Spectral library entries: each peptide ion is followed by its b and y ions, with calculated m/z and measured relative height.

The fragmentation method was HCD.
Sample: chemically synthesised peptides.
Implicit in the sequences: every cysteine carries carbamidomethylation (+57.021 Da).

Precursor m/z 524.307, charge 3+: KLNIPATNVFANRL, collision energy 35
132.102, 3 "y1"; 283.687, 4 "b5²⁺"; 288.203, 2 "y2"; 310.679, 6 "y5²⁺"
356.229, 2 "b3"; 369.729, 2 "b7²⁺"; 402.246, 15 "y3"; 469.313, 31 "b4"
473.283, 69 "y4"; 476.285, 2 "b9²⁺"; 566.366, 2 "b5"; 620.352, 100 "y5"
637.403, 16 "b6"; 719.420, 13 "y6"; 721.909, 1 "y13²⁺"; 738.451, 8 "b7"
833.463, 6 "y7"; 852.494, 26 "b8"; 934.510, 3 "y8"; 951.562, 6 "b9"

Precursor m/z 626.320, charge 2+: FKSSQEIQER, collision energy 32
175.119, 10 "y1"; 276.171, 14 "b2"; 304.162, 2 "y2"; 363.203, 6 "b3"
432.220, 7 "y3"; 545.304, 6 "y4"; 552.786, 19 "y9²⁺"; 674.347, 9 "y5"
802.405, 9 "y6"; 889.437, 23 "y7"; 948.479, 1 "b8"; 976.469, 100 "y8"

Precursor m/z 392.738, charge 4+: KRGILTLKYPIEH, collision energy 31
156.077, 74 "y1"; 228.158, 3 "b4²⁺"; 248.132, 72 "y4²⁺"; 284.700, 4 "b5²⁺"
285.119, 54 "y2"; 285.203, 4 "b2"; 329.663, 7 "y5²⁺"; 335.224, 6 "b6²⁺"
342.225, 3 "b3"; 358.566, 7 "b9³⁺"; 391.766, 6 "b7²⁺"; 393.711, 10 "y6²⁺"
398.203, 25 "y3"; 450.253, 6 "y7²⁺"; 455.309, 11 "b4"; 455.813, 11 "b8²⁺"
495.256, 100 "y4"; 500.777, 12 "y8²⁺"; 537.345, 10 "b9²⁺"; 557.319, 4 "y9²⁺"
568.393, 11 "b5"; 658.320, 25 "y5"; 669.441, 11 "b6"; 782.525, 31 "b7"
786.414, 11 "y6"; 910.620, 3 "b8"

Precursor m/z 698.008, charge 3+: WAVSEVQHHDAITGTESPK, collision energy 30
147.113, 8 "y1"; 244.166, 21 "y2"; 258.124, 67 "b2"; 331.198, 9 "y3"
357.192, 8 "b3"; 561.288, 2 "y5"; 578.286, 7 "y11²⁺"; 595.273, 2 "b10²⁺"
618.309, 12 "y6"; 630.791, 3 "b11²⁺"; 646.815, 12 "y12²⁺"; 687.333, 2 "b12²⁺"
710.844, 3 "y13²⁺"; 719.357, 24 "y7"; 760.379, 18 "y14²⁺"; 824.900, 13 "y15²⁺"
832.441, 8 "y8"; 868.416, 89 "y16²⁺"; 881.413, 3 "b16²⁺"; 903.478, 10 "y9"
917.950, 100 "y17²⁺"; 953.469, 50 "y18²⁺"; 1018.505, 13 "y10"; 1155.564, 13 "y11"
1292.623, 6 "y12"

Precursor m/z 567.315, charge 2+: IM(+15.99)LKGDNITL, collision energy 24
132.102, 19 "y1"; 233.150, 100 "y2"; 261.127, 12 "b2"; 374.211, 5 "b3"
394.702, 9 "b7²⁺"; 451.244, 30 "b8²⁺"; 501.768, 88 "b9²⁺"; 510.773, 4 "y9²⁺"
674.354, 2 "b6"; 760.420, 4 "y7"; 788.397, 23 "b7"; 873.504, 19 "y8"
901.481, 93 "b8"; 1002.529, 15 "b9"; 1020.539, 6 "y9"